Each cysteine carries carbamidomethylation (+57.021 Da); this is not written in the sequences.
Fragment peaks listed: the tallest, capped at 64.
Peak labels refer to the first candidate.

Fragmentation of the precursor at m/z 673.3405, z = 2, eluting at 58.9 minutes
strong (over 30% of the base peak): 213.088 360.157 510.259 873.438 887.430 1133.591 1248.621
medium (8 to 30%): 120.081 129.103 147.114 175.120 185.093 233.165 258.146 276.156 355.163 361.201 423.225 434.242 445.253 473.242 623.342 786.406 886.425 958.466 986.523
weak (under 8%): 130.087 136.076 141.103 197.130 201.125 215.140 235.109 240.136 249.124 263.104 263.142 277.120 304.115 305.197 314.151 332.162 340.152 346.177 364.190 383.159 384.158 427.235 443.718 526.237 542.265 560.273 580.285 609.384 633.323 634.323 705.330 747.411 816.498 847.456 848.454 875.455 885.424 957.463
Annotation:
147.114,y1+
276.156,y2+
423.225,y3+
510.259,y4+
623.342,y5+
786.406,y6+
873.438,y7+
986.523,y8+
1133.591,y9+
1248.621,y10+
213.088,b2+
360.157,b3+
473.242,b4+
560.273,b5+
129.103,y1-H2O+
130.087,y1-NH3+
258.146,y2-H2O+
542.265,b5-H2O+
705.330,b6-H2O+
185.093,a2+
332.162,a3+
201.125,int LS
235.109,int SF
249.124,int FE-CO
263.104,int DF
277.120,int FE
346.177,int LSY-H2O
364.190,int LSY
120.081,F immonium
136.076,Y immonium
Proposed peptides:
* PDFLSYLSFEK (99%)
Chemical formula: C65H92N12O19
Calculated mass: 1344.6602 Da
Mass error: +4.7 ppm
Bonds covered: 10 of 10
Species: Homo sapiens
Residues the ladder does not order: none

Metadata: In terms of species, the sample is from Homo sapiens. Proteins were cut into peptides with trypsin. Fragmentation technique: HCD.